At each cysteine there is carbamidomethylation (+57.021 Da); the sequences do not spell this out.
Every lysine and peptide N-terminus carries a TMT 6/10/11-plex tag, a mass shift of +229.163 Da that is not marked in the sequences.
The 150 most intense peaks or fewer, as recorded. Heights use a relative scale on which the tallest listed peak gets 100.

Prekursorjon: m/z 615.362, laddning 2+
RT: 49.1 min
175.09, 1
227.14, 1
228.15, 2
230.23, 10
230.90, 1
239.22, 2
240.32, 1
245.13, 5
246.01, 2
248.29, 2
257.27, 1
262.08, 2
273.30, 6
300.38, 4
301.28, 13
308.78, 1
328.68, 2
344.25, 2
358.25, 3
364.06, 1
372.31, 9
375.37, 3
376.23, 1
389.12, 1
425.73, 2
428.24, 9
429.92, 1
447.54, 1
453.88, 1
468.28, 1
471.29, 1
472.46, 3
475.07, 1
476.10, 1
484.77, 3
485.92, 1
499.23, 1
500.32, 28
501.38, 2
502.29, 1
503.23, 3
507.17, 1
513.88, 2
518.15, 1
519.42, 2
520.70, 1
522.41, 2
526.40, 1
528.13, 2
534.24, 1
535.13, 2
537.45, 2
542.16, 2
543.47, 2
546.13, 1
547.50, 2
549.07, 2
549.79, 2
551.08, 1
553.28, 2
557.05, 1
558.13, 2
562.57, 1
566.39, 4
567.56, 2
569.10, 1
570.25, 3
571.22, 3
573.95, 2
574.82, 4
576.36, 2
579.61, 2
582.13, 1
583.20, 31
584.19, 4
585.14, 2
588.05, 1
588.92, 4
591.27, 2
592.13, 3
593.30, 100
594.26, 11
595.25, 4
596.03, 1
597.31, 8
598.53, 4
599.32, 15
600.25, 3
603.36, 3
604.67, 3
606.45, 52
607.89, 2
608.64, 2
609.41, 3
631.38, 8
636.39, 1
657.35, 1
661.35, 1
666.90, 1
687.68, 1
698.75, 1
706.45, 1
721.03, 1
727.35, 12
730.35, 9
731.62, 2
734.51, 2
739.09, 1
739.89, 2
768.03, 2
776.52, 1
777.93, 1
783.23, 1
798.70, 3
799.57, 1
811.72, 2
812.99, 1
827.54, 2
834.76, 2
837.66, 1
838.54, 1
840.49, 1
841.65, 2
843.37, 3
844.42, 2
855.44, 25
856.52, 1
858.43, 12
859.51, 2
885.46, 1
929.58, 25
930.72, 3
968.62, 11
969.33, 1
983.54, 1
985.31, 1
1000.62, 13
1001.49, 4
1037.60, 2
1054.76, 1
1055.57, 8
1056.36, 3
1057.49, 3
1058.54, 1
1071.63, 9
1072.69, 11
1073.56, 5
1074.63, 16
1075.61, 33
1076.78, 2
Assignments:
m/z 262.08: y2
m/z 375.37: y3
m/z 503.23: y4
m/z 631.38: y5
m/z 730.35: y6
m/z 858.43: y7
m/z 929.58: y8
m/z 301.28: b1
m/z 372.31: b2
m/z 500.32: b3
m/z 599.32: b4
m/z 727.35: b5
m/z 855.44: b6
m/z 968.62: b7
m/z 1055.57: b8
m/z 245.13: y2-NH3
m/z 358.25: y3-NH3
m/z 1037.60: b8-H2O
m/z 273.30: a1
m/z 344.25: a2
m/z 606.45: precursor-H2O²⁺
m/z 501.38: b3 isotope
m/z 600.25: b4 isotope
m/z 856.52: b6 isotope
m/z 859.51: y7 isotope
m/z 930.72: y8 isotope
Candidate peptides:
1. AAQVQQISR [99%]
Mods: only the fixed ones | Chemical formula: C49[13C]4H93N16[15N]O16 | Calculated mass: 1228.7091 Da | Share of listed intensity explained: 36% | Cleavages seen: 8 of 8 | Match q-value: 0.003 | From protein: 60S ribosomal protein L9 (PAPYR_7380, A0ABQ8UD58) | Observed mass: 1228.709 Da | Stretches of unproven order: none

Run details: The origin of the sample is Paratrimastix pyriformis. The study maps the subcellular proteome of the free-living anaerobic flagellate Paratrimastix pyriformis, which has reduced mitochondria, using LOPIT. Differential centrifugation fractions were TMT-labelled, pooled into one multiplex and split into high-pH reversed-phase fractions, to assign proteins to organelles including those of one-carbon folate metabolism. Recorded for this sample: material: cells; tmt channels: differential centrifugation subcellular fractions (LOPIT). Cleavage enzyme: trypsin. Spectra were acquired by CID fragmentation; the instrument was Orbitrap Fusion. Expect fragment mass errors of up to 0.5 m/z.